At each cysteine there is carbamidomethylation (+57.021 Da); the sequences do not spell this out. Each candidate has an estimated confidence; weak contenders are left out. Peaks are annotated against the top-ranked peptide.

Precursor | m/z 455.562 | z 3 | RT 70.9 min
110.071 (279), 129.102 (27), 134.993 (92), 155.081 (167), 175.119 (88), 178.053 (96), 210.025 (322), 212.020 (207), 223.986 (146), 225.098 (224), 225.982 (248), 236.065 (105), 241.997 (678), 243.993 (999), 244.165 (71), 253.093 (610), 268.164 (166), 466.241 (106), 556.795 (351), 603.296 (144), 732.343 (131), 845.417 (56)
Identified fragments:
110.071	Imm-H
175.119	y1
225.098	a2
253.093	b2
268.164	internal PGL
466.241	y3
556.795	y9 2+
603.296	y4
732.343	y5
845.417	y6
Interpretation: DHPGLLEHYQR (99%)
Calculated monoisotopic mass: 1363.6633 Da
Explained intensity: 41%
Cleavages seen: 6 of 10
Measured neutral mass: 1363.664 Da
Order taken from the database: D1-H2, P3-L5, Y9-Q10

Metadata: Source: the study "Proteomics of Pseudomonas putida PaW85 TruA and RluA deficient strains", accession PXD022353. The biological material was derived from Pseudomonas putida KT2440. Sample conditions: strain: PaW85 (KT2440 isogenic); material: whole cells; genotype: truA deletion; medium: M9 glucose + casamino acids; time: mid-log phase. Cleavage enzyme: trypsin. Spectra were acquired on LTQ Orbitrap XL.